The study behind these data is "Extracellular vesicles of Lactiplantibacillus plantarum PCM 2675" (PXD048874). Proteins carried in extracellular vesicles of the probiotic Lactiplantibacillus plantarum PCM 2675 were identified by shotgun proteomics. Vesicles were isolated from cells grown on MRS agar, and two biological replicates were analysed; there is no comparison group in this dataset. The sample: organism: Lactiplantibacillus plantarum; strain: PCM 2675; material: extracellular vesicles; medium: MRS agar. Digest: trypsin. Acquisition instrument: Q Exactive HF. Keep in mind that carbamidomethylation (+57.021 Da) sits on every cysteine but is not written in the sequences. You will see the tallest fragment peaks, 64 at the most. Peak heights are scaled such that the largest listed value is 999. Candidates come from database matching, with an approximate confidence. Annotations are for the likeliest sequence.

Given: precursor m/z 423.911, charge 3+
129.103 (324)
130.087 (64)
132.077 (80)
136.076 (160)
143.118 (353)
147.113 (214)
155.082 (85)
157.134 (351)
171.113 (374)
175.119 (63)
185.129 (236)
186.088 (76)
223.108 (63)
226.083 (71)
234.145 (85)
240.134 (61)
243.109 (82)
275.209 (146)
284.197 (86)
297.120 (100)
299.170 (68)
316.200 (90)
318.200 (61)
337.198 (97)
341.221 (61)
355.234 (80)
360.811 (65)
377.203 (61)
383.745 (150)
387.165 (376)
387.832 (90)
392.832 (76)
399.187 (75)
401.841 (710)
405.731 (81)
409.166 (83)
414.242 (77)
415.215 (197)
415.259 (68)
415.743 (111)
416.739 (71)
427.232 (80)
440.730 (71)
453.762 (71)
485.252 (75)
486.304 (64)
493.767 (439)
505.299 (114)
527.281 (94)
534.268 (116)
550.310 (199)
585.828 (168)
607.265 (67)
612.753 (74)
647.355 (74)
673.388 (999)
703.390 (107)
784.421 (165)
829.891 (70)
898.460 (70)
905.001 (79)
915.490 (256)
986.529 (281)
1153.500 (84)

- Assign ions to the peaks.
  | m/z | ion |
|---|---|
| 147.11 | y1 |
| 275.21 | y2 |
| 505.30 | y4 |
| 673.39 | y6 |
| 337.20 | y6++ |
| 915.49 | y8 |
| 986.53 | y9 |
| 493.77 | y9++ |
| 550.31 | y10++ |
| 585.83 | y11++ |
| 171.11 | b2 |
| 284.20 | b3 |
| 355.23 | b4 |
| 129.10 | y1-H2O |
| 130.09 | y1-NH3 |
| 784.42 | y7-NH3 |
| 898.46 | y8-NH3 |
| 485.25 | y9-NH3++ |
| 143.12 | a2 |
| 157.13 | int. AI-CO |
| 185.13 | int. AI |
| 186.09 | int. AN |
| 243.11 | int. NQ |
| 299.17 | int. IAN |
| 399.19 | int. PATE |
| 427.23 | int. IANQ |
| 527.28 | int. PATEK |

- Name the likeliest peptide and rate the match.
  VAIANQPATEKK, firm

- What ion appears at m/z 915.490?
  The ion observed at m/z 915.490 is y8. It represents the last 8 residues (NQPATEKK), charge 1+.

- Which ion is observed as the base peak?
  It is y6 at m/z 673.388: the last 6 residues (PATEKK), charge 1+.

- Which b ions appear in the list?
  b2, b3 and b4.

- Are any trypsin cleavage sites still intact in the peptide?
  Missed after K11; count 1.